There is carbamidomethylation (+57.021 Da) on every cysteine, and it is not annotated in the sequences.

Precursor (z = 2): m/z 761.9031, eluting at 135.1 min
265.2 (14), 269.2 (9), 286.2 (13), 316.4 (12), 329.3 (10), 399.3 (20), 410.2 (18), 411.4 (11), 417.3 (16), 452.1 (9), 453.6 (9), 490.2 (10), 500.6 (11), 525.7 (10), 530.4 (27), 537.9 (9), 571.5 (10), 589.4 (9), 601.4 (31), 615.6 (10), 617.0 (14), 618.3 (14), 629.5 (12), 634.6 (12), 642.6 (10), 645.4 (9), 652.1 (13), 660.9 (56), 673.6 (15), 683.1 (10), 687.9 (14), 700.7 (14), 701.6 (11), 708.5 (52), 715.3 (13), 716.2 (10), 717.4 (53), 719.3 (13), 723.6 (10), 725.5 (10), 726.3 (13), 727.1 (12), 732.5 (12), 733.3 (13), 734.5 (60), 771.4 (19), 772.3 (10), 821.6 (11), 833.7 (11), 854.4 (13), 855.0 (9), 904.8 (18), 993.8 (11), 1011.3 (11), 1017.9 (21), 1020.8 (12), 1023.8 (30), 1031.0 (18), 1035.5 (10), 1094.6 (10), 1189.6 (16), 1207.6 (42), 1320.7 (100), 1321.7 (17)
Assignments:
316.4,y3
399.3,b4-H2O
417.3,b4
500.6,y5
530.4,b5
571.5,y6
601.4,b6
734.5,y7
771.4,b8-H2O
772.3,b8-H2O isotope
821.6,y8
993.8,y10
1023.8,b10
1094.6,b11
1189.6,b12-H2O
1207.6,b12
1320.7,b13
1321.7,b13 isotope
Possible sequences:
  (ac)-SASELATSYAALILA, 0.99
Chemical formula: C68H111N15O24 | Precursor error: -0.7 ppm | Intensity explained: 40% | Cleavages seen: 10 of 14 | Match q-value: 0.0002 | Organism: Schizosaccharomyces pombe | Precursor neutral mass: 1521.792 Da

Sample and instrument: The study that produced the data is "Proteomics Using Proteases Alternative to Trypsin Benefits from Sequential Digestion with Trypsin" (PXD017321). The sample was sourced from Schizosaccharomyces pombe OY26. Sample details: strain: oy26; material: whole cell lysate; extract: in-gel digest with AspN. Digestion protease: Asp-N. MS instrument: LTQ Orbitrap Elite | fragmentation: CID. Fragments were measured at unit resolution, so match them within 0.5 m/z.